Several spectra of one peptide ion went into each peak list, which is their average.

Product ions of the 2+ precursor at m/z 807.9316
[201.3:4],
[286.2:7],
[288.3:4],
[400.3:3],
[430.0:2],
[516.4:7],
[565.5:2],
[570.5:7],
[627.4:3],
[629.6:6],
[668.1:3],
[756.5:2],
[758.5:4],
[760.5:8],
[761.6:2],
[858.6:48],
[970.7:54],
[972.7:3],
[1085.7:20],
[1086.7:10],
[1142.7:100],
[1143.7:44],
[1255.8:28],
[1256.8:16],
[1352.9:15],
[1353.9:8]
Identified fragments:
288.3 → y2
516.4 → y4
629.6 → y5
760.5 → y6
970.7 → y8
1085.7 → y9
1142.7 → y10
1255.8 → y11
1352.9 → y12
758.5 → b7
668.1 → y12-H2O 2+
627.4 → b6-H2O
761.6 → y6 iso1
1086.7 → y9 iso1
1143.7 → y10 iso1
1256.8 → y11 iso1
1353.9 → y12 iso1
Top candidate: DFPLGDLPMLEVLR - very high, 99%
Chemical formula: C74H119N17O21S
Calculated monoisotopic mass: 1613.8487 Da
Intensity explained: 81%
Backbone bonds with an ion: 10 of 13

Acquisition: The biological source of the sample is Zea mays. Spectra were acquired by HCD fragmentation. Fragments were measured at unit resolution, so match them within 0.5 m/z.